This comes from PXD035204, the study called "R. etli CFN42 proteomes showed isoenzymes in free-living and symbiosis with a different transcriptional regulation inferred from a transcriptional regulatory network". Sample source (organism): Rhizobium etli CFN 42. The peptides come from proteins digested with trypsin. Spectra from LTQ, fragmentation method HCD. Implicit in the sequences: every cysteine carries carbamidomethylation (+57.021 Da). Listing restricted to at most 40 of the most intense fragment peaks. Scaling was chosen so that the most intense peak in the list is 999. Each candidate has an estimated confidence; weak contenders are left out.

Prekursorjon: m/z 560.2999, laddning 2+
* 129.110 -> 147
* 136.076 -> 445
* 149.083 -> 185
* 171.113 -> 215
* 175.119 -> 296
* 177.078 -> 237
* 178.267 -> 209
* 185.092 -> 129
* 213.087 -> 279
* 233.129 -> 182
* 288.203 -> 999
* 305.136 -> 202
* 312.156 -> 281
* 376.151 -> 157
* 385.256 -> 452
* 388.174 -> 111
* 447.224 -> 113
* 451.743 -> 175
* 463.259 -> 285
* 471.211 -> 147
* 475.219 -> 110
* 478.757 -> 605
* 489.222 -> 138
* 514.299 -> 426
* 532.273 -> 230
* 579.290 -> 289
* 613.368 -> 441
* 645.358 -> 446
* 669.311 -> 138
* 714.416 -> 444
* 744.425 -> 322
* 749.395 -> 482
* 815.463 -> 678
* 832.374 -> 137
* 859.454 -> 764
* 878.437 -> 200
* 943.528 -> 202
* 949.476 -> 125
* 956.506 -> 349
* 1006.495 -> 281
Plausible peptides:
- LGAEGLFDAAR [90%]
Modified residues: none | Molecular formula: C49H78N14O16 | Theoretical neutral mass: 1118.5720 Da | Explained intensity: 16% | Bond coverage: 6 of 10 | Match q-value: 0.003 | From protein: Exodeoxyribonuclease 7 large subunit (xseA, Q2KDI7) | Protein positions: 128-138 | Measured neutral mass: 1118.585 Da
Annotation:
b2	171.113
y1	175.119
y5	579.290
y7	749.395
y8	878.437
y9	949.476
y10	1006.495